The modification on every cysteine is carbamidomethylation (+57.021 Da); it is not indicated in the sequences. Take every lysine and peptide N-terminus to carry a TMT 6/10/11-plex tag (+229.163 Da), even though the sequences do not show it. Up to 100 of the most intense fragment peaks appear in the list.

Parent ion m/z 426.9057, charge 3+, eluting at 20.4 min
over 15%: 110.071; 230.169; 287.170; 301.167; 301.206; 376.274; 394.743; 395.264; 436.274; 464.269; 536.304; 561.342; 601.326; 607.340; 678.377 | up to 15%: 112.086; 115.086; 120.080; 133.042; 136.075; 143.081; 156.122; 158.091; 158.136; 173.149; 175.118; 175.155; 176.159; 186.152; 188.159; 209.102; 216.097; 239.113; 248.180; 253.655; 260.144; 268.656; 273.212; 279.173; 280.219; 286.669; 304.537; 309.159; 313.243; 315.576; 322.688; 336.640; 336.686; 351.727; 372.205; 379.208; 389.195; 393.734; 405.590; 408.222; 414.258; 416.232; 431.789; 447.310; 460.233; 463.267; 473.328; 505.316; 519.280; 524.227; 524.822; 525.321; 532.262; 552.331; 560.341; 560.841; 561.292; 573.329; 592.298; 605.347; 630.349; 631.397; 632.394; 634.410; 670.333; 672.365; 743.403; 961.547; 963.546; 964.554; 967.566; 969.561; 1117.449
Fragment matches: {"376.274": "y1 +K", "536.304": "y2 +C", "268.656": "y2(2+)", "607.340": "y3 +A", "678.377": "y4 +A", "408.222": "y5(2+) +H", "301.206": "b1 +A", "464.269": "b2 +Y", "601.326": "b3 +H", "301.167": "b3(2+)", "672.365": "b4 +A", "336.686": "b4(2+)", "743.403": "b5 +A", "372.205": "b5(2+)", "519.280": "y2-17", "260.144": "y2-17(2+)", "273.212": "a1", "436.274": "a2", "573.329": "a3", "115.086": "internal AA-28", "143.081": "internal AA", "209.102": "internal HA", "110.071": "immonium H", "133.042": "immonium C(cam)", "136.075": "immonium Y", "230.169": "whole tag"}
Interpretation: AYHAACK (secure)
Modifications: only the fixed ones
Elemental formula: C51[13C]8H93N13[15N]2O14S
Matched intensity: 70%
Cleavages seen: 6 of 6
Protein match: Protein kinase C and casein kinase substrate in neurons 2 (PACSIN2, A0ABI7Y6R8)
Precursor neutral mass: 1277.695 Da
Stretches of unproven order: none

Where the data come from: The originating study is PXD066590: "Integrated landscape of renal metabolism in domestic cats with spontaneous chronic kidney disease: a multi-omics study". Sampled organism(s): Felis catus. Recorded for this sample: material: kidney cortex. Digestion protease: trypsin. What were the spectra measured on? Orbitrap Fusion Lumos.